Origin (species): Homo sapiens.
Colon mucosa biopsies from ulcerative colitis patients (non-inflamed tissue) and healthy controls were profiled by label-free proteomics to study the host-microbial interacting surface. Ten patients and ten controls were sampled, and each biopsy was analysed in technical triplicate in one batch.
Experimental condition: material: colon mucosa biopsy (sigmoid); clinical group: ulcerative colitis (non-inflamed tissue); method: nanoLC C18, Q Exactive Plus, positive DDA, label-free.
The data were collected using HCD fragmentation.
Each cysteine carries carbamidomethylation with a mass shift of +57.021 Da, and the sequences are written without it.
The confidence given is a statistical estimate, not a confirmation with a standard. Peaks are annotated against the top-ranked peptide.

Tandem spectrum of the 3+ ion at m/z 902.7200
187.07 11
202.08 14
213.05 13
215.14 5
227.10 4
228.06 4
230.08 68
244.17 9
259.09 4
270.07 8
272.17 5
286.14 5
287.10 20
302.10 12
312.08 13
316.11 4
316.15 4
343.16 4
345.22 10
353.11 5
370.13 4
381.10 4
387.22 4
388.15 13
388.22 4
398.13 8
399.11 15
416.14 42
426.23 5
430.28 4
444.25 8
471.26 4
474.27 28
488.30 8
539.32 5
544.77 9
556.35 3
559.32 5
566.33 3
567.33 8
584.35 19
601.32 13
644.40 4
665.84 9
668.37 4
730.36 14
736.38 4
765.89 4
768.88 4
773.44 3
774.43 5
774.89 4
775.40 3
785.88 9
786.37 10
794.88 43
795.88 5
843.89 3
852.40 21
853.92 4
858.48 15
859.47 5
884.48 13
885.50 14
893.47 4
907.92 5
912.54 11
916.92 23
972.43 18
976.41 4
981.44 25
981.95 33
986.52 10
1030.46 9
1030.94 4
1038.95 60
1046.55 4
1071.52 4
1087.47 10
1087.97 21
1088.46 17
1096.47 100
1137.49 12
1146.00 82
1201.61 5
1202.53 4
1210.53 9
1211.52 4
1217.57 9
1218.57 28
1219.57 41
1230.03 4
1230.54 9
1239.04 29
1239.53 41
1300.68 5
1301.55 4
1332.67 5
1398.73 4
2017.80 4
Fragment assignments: 488.30 (y(4)); 644.40 (y(5)); 773.44 (y(6)); 387.22 (y(6)++); 544.77 (y(9)++); 601.32 (y(10)++); 665.84 (y(11)++); 730.36 (y(12)++); 794.88 (y(13)++); 852.40 (y(14)++); 916.92 (y(15)++); 981.44 (y(16)++); 1038.95 (y(17)++); 1096.47 (y(18)++); 1146.00 (y(19)++); 1210.53 (y(20)++); 1239.04 (y(21)++); 230.08 (b(2)); 287.10 (b(3)); 416.14 (b(4)); 1071.52 (y(9)-NH3); 785.88 (y(13)-H2O++); 786.37 (y(13)-NH3++); 843.89 (y(14)-NH3++); 907.92 (y(15)-H2O++); 972.43 (y(16)-H2O++); 1087.47 (y(18)-H2O++); 1137.49 (y(19)-NH3++); 1230.03 (y(21)-H2O++); 213.05 (b(2)-NH3); 270.07 (b(3)-NH3); 398.13 (b(4)-H2O); 399.11 (b(4)-NH3); 202.08 (a(2)); 388.15 (a(4)); 187.07 (int GE); 259.09 (int EE); 286.14 (int GEV); 302.10 (int DGE); 316.11 (int GEE); 981.95 (y(16)++ M+1); 1087.97 (y(18)-H2O++ M+1); 1230.54 (y(21)-H2O++ M+1)
Candidate: NDGEVDDEEDEEELGEEERGQKR
Confidence: 0.99
Other candidates: none in contention
Mods: none; Calculated mass: 2705.1172 Da; Matched intensity: 64%; Organism: Homo sapiens